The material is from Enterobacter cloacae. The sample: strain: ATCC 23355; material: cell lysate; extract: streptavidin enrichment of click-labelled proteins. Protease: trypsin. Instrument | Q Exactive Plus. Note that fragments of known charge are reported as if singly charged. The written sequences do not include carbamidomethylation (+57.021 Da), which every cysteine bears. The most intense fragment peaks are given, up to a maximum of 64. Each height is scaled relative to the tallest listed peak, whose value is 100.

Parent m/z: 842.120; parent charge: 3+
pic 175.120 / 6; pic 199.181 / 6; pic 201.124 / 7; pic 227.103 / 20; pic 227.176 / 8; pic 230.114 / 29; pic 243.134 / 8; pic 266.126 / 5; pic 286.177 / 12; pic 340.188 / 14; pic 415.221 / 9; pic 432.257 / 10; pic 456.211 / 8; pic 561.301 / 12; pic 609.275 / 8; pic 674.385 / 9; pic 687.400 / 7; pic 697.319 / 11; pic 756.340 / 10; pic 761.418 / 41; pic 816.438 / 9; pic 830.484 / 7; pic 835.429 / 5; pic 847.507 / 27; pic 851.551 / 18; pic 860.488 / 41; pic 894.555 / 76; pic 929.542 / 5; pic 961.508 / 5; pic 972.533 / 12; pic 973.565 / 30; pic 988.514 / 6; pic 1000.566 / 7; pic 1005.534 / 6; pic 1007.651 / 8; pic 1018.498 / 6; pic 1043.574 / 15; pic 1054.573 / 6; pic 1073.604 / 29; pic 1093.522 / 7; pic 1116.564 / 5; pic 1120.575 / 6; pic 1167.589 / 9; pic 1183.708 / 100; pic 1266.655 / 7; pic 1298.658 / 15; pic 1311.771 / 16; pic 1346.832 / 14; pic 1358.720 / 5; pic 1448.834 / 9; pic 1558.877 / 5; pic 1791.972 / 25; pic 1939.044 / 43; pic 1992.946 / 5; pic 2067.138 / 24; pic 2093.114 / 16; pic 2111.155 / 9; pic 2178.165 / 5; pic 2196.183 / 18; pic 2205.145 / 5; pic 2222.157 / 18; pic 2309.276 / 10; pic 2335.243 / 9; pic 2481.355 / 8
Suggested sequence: TALEK[+43.0058]FSQQHQPLLVSLESLGR, 0.90
Elemental formula: C111H182N32O35 | Bond coverage: 14 of 21 | Taxon: Enterobacter cloacae | Observed mass: 2523.338 Da
Explained peaks: y1 at 175.120; int(LL-28) at 199.181; int(SL) at 201.124; int(LL) at 227.176; int(LE) at 243.134; int(QH) at 266.126; b3 at 286.177; b4 at 415.221; y4 at 432.257; y5 at 561.301; y6 at 674.385; y7 at 761.418; y8 at 860.488; y17-17^2+ at 961.508; y9 at 973.565; y11 at 1183.708; y12 at 1311.771; y13 at 1448.834; y14-18 at 1558.877; y16 at 1791.972; y17 at 1939.044; b18 at 2093.114; y19-17 at 2222.157; y20-17 at 2335.243